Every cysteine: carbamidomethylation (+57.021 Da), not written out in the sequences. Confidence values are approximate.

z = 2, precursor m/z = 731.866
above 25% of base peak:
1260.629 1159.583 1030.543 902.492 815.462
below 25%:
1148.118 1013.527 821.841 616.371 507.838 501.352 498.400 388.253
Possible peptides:
#1 AMTEQSAQDLLQK	confident
Molecular formula: C60H103N17O23S; Explained intensity: 83%; Order taken from the database: A1-M2, A7-Q8, D9-L10, L11-K13
Labelled peaks:
  388.253 y3 +LQK
  616.371 y5 +DL
  815.462 y7 +AQ
  902.492 y8 +S
  1030.543 y9 +Q
  1159.583 y10 +E
  1260.629 y11 +T
  1013.527 y9-NH3

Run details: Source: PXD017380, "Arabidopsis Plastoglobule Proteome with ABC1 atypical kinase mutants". The sample was prepared from Arabidopsis thaliana. Conditions of this sample: strain: Col-0; time: 2.5 weeks growth; medium: soil, 16 hour photoperiod. Cleaved with trypsin. Acquired on Q Exactive.